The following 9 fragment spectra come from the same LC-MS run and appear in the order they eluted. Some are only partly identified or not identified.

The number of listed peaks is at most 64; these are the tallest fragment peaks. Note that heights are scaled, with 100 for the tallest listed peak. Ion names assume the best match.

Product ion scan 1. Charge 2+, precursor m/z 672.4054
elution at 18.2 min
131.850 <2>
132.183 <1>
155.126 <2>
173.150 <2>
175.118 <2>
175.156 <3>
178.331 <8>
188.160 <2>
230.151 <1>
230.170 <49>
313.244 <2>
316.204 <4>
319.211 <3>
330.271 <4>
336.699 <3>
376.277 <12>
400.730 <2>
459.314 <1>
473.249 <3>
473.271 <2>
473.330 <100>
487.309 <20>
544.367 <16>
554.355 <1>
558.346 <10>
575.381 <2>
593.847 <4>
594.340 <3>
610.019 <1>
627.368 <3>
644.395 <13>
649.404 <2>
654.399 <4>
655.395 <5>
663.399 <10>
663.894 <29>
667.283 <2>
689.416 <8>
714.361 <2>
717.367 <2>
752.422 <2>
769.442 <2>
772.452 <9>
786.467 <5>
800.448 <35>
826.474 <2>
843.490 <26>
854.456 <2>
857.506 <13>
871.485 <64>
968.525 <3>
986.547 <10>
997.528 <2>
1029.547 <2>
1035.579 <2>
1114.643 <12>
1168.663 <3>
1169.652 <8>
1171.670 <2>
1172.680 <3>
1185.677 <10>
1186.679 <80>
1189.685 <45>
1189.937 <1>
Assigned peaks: 376.277 y1 +K[TMT6plex]; 473.330 y2 +P; 544.367 y3 +A; 786.467 y5 +NQ; 857.506 y6 +A; 986.547 y7 +E; 487.309 b2 +K[TMT6plex]E; 558.346 b3 +A; 336.699 b4^2 +N; 800.448 b5 +Q; 400.730 b5^2; 871.485 b6 +A; 655.395 y4-17; 769.442 y5-17; 854.456 b6-17; 330.271 a1; 459.314 a2; 772.452 a5; 843.490 a6; 663.399 p-18^2; 663.894 p-17^2; 230.170 tag ion
Best hit: K[TMT6plex]EANQAPK[TMT6plex] (0.70); [TMT6plex]-KEANQAPK[TMT6plex] (0.20)
The peaks do not settle the modification site.

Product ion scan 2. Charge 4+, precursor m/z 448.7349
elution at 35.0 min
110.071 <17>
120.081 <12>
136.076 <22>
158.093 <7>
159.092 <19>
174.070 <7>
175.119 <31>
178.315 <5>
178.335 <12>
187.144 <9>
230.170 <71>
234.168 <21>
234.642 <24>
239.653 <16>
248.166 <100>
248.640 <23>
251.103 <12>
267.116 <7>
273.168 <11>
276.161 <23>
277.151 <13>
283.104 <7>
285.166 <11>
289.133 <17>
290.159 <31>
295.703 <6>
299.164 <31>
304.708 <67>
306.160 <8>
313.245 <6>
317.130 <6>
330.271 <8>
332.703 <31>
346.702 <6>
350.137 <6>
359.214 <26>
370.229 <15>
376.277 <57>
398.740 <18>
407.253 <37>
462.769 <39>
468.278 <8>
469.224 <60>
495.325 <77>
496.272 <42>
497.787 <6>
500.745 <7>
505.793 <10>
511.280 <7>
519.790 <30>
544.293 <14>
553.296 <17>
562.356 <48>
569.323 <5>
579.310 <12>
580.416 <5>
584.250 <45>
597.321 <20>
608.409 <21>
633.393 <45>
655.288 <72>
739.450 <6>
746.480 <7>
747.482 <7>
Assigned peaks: 175.119 y1 +R; 306.160 y2 +M; 469.224 y3 +Y; 584.250 y4 +D; 655.288 y5 +A; 495.325 b2 +K[TMT6plex]H; 248.166 b2^2; 608.409 b3 +I; 304.708 b3^2; 739.450 b4 +M; 370.229 b4^2; 398.740 b5^2 +G; 462.769 b6^2 +Q; 519.790 b7^2 +N; 569.323 b8^2 +V; 158.093 y1-17; 289.133 y2-17; 239.653 b2-17^2; 295.703 b3-18^2; 511.280 b7-17^2; 330.271 a1; 580.416 a3; 317.130 internal-MGQ; 350.137 internal-ADY; 110.071 imm H; 136.076 imm Y; 230.170 tag ion
Best hit: K[TMT6plex]HIMGQNVADYMR (0.95); [TMT6plex]-KHIMGQNVADYMR (0.05)
The peaks do not settle the modification site.

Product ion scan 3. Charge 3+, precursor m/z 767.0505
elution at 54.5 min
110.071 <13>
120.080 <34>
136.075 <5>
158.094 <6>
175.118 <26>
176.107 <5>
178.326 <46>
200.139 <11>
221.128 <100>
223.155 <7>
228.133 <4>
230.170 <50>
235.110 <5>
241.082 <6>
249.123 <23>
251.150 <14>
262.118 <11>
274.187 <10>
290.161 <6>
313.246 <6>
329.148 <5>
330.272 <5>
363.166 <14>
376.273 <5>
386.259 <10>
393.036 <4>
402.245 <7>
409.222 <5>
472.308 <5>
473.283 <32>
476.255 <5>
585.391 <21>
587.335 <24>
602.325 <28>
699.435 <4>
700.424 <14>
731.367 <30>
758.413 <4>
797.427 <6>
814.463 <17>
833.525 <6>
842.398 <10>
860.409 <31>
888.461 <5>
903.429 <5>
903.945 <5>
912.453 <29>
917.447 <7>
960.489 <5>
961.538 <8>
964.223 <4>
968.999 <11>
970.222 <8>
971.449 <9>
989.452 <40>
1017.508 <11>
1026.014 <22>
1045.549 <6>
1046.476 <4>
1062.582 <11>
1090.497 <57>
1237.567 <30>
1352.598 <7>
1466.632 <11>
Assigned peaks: 175.118 y1 +R; 274.187 y2 +V; 402.245 y3 +Q; 473.283 y4 +A; 602.325 y5 +E; 731.367 y6 +E; 860.409 y7 +E; 989.452 y8 +E; 1090.497 y9 +T; 1237.567 y10 +F; 1352.598 y11 +D; 1466.632 y12 +N; 912.453 y13^2 +K[TMT6plex]; 968.999 y14^2 +I; 1026.014 y15^2 +N; 249.123 b2 +TF; 363.166 b3 +N; 1062.582 b7; 158.094 y1-17; 842.398 y7-18; 971.449 y8-18; 903.945 y13-17^2; 1017.508 y15-17^2; 1045.549 b7-17; 221.128 a2; 200.139 internal-NI-28; 228.133 internal-NI; 262.118 internal-FN; 472.308 internal-K[TMT6plex]N; 585.391 internal-NIK[TMT6plex]; 587.335 internal-K[TMT6plex]ND; 699.435 internal-NIK[TMT6plex]N; 120.080 imm F; 230.170 tag ion
Best hit: TFNIK[TMT6plex]NDFTEEEEAQVR (0.99)

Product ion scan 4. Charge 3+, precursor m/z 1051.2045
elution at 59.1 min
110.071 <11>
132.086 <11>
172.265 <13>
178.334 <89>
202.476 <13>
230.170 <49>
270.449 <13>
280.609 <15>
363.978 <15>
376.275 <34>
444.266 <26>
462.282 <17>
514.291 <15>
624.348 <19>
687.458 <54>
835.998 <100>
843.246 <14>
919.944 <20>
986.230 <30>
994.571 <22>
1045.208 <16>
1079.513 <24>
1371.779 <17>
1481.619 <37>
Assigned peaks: 376.275 y1 +K[TMT6plex]; 687.458 y4 +PTL; 994.571 y7 +SGY; 835.998 y11^2; 444.266 b2 +[TMT6plex]-VD; 1481.619 b11; 919.944 b12^2 +K[TMT6plex]; 1079.513 b15^2 +YGV; 1045.208 p-18^3; 230.170 tag ion
Best hit: [TMT6plex]-VDC[Carbamidomethyl]TANTNTC[Carbamidomethyl]N[Deamidated]K[TMT6plex]YGVSGYPTLK[TMT6plex] (0.75); [TMT6plex]-VDC[Carbamidomethyl]TANTN[Deamidated]TC[Carbamidomethyl]NK[TMT6plex]YGVSGYPTLK[TMT6plex] (0.05); [TMT6plex]-VDC[Carbamidomethyl]TAN[Deamidated]TNTC[Carbamidomethyl]NK[TMT6plex]YGVSGYPTLK[TMT6plex] (0.05)
The peaks do not settle the modification site.

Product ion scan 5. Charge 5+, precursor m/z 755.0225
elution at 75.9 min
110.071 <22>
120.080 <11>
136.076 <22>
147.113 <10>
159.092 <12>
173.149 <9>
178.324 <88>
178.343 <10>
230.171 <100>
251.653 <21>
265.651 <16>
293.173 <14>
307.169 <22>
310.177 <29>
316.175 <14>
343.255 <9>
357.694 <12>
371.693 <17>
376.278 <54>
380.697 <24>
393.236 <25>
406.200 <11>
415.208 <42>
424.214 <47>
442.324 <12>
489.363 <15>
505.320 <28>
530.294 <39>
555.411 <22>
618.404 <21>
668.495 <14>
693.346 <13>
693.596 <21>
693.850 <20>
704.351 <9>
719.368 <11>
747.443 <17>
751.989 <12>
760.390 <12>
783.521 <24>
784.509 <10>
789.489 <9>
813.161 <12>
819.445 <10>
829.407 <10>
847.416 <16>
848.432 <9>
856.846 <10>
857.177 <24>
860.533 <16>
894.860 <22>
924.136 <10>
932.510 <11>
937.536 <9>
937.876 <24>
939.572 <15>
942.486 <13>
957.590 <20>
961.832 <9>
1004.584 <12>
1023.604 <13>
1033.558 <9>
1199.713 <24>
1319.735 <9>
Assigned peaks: 376.278 y1 +K[TMT6plex]; 505.320 y2 +E; 618.404 y3 +L; 747.443 y4 +E; 860.533 y5 +L; 1023.604 y6 +Y; 813.161 y14^3; 856.846 y15^3 +M; 894.860 y16^3 +N; 937.536 y17^3 +Q; 393.236 b1 +[TMT6plex]-Y; 530.294 b2 +H; 265.651 b2^2; 316.175 b3^2 +T; 760.390 b4 +E; 380.697 b4^2; 847.416 b5 +S; 424.214 b5^2; 307.169 b3-18^2; 371.693 b4-18^2; 829.407 b5-18; 415.208 b5-18^2; 942.486 b6-18; 406.200 internal-EYL; 110.071 imm H; 136.076 imm Y; 230.171 tag ion; 857.177 y15^3+i; 937.876 y17^3+i
Best hit: [TMT6plex]-YHTESLQNMSK[TMT6plex]QELIK[TMT6plex]EYLELEK[TMT6plex] at M+1 (0.98)

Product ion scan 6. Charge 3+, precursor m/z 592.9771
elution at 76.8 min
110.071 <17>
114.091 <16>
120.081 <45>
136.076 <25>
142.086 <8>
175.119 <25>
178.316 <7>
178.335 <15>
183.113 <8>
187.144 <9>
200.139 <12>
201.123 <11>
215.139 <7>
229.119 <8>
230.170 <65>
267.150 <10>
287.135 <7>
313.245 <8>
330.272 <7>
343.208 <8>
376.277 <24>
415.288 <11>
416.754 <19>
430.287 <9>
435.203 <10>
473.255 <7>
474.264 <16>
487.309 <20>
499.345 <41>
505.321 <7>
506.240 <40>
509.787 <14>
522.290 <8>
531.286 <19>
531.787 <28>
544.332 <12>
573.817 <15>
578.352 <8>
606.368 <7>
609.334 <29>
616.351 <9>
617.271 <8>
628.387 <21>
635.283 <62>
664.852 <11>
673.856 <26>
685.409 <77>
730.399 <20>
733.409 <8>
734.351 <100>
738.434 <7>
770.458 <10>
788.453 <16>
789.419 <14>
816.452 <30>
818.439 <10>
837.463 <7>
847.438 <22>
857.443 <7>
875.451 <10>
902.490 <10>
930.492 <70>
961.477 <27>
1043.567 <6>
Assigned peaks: 175.119 y1 +R; 435.203 y3 +ME; 506.240 y4 +A; 635.283 y5 +E; 734.351 y6 +V; 847.438 y7 +I; 961.477 y8 +N; 499.345 b2 +[TMT6plex]-VK[Acetyl]; 628.387 b3 +E; 685.409 b4 +G; 343.208 b4^2; 816.452 b5 +M; 930.492 b6 +N; 1043.567 b7 +I; 522.290 b7^2; 287.135 y2-17; 617.271 y5-18; 788.453 a5; 201.123 internal-VE-28; 229.119 internal-VE; 230.170 tag ion
Best hit: [TMT6plex]-VK[Acetyl]EGMNIVEAMER (0.90)

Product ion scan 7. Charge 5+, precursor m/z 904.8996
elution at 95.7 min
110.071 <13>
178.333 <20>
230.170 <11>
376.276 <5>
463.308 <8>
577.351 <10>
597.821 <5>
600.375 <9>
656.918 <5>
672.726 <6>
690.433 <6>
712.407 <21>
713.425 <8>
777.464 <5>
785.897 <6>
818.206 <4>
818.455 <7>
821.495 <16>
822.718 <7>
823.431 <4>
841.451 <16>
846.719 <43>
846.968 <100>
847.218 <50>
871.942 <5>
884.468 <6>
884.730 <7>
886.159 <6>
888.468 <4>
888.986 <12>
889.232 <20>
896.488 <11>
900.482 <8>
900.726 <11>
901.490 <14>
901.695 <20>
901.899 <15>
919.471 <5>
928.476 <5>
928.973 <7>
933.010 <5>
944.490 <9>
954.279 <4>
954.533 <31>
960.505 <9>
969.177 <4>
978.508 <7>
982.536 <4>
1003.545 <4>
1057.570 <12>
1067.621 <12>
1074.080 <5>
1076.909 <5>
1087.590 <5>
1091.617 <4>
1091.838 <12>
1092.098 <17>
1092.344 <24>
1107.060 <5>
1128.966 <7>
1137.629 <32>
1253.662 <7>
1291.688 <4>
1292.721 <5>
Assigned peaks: 376.276 y1 +K[TMT6plex]; 463.308 y2 +S; 577.351 y3 +N; 690.433 y4 +L; 777.464 y5 +S; 1137.629 y9; 933.010 y15^2; 960.505 y24^3; 600.375 b7^2; 656.918 b8^2 +I; 821.495 b11^2 +LTD; 672.726 b14^3 +MSR; 886.159 b20^3; 901.490 p-17^5; 230.170 tag ion; 901.695 p-17^5+i; 901.899 p-17^5+2i
Best hit: [TMT6plex]-ALEK[TMT6plex]GIEILTDMSRPVELSDRETLLN[Deamidated]SATTSLNSK[TMT6plex] (0.75)

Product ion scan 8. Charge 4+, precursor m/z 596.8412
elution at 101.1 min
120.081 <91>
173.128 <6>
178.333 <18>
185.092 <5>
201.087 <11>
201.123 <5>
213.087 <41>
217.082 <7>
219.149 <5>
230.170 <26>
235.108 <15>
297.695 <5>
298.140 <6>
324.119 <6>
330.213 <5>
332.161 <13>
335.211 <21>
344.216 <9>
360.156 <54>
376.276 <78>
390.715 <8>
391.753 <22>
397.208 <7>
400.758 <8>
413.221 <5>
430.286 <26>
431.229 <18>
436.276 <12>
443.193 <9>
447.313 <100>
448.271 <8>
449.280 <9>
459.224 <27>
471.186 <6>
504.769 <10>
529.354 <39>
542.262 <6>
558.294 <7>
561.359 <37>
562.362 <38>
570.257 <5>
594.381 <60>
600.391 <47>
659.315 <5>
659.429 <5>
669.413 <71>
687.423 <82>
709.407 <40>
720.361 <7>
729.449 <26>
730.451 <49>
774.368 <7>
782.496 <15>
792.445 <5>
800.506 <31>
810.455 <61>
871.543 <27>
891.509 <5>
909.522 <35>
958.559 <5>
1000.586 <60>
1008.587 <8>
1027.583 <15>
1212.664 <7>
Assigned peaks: no ion series assigned
Best hit: no reliable match

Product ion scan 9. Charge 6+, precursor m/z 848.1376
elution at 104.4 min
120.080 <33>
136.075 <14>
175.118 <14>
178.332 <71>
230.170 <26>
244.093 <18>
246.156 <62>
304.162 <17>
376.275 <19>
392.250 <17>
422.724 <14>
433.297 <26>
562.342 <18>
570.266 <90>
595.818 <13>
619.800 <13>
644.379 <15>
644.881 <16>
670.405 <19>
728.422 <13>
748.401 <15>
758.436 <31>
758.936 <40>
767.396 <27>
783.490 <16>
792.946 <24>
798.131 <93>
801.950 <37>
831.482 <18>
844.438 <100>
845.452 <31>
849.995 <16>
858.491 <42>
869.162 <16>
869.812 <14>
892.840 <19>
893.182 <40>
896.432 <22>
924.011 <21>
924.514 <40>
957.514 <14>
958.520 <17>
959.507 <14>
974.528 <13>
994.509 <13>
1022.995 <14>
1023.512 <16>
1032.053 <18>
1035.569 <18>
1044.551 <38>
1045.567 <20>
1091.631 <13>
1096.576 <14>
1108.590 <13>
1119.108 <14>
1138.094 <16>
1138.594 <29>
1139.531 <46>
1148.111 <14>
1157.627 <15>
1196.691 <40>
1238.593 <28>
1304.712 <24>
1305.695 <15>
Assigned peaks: 175.118 y1 +R; 304.162 y2 +E; 1091.631 y17^2; 1196.691 y19^2 +PI; 798.131 y19^3; 869.162 y21^3 +NV; 892.840 y22^3 +A; 1045.567 y26^3; 644.379 b7^2; 758.436 b9^2 +LD; 801.950 b10^2 +S; 858.491 b11^2 +L; 924.011 b12^2 +M; 974.528 b13^2 +T; 1032.053 b14^2 +D; 1096.576 b15^2 +E; 792.946 b10-18^2; 849.995 b11-17^2; 1138.094 b16-18^2; 1138.594 b16-17^2; 230.170 tag ion; 644.881 b7^2+i; 758.936 b9^2+i; 893.182 y22^3+i; 924.514 b12^2+i
Best hit: [TMT6plex]-LLESK[TMT6plex]EELDSLMTDETIANVPILILGNK[TMT6plex]IDRPEAISEER at M+2 (0.85)

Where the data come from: Sample source (organism): Homo sapiens. Conditions of this sample: material: cultured cells. Enzyme: trypsin. Fragmentation: HCD; instrument: Orbitrap Fusion Lumos.